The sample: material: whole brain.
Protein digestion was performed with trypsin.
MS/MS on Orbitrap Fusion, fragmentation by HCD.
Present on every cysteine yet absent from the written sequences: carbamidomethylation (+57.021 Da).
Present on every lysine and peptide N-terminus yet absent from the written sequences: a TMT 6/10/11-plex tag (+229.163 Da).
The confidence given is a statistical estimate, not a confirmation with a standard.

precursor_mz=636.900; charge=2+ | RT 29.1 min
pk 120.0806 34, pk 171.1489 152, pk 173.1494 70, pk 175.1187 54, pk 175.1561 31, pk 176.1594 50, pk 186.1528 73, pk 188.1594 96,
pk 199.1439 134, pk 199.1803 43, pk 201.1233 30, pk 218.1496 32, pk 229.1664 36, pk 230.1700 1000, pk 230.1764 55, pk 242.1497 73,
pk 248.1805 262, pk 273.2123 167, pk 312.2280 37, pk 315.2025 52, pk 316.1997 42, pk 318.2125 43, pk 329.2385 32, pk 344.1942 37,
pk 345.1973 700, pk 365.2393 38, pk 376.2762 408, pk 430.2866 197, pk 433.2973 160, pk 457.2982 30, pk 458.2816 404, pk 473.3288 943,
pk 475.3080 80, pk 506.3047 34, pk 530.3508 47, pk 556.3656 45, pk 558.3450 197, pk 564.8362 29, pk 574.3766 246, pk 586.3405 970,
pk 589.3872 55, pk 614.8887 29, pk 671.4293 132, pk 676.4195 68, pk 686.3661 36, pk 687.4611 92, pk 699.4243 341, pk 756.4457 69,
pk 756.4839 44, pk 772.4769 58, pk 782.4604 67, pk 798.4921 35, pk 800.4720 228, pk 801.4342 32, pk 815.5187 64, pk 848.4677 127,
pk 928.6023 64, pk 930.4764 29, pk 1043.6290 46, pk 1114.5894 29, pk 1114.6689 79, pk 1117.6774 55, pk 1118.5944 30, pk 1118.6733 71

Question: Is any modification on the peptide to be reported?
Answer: No reportable modification.

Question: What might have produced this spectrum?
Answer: DLQITPK (99%)

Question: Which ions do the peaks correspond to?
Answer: cleaved tag 230.17 | LQ internal 242.15 | b1 345.20 | y1 376.28 | a2 430.29 | b2 458.28 | y2 473.33 | y3-H2O 556.37 | a3 558.35 | y3 574.38 | b3 586.34 | a4 671.43 | y4 687.46 | b4 699.42 | a5 772.48 | b5-H2O 782.46 | y5-NH3 798.49 | b5 800.47 | y5 815.52 | y6 928.60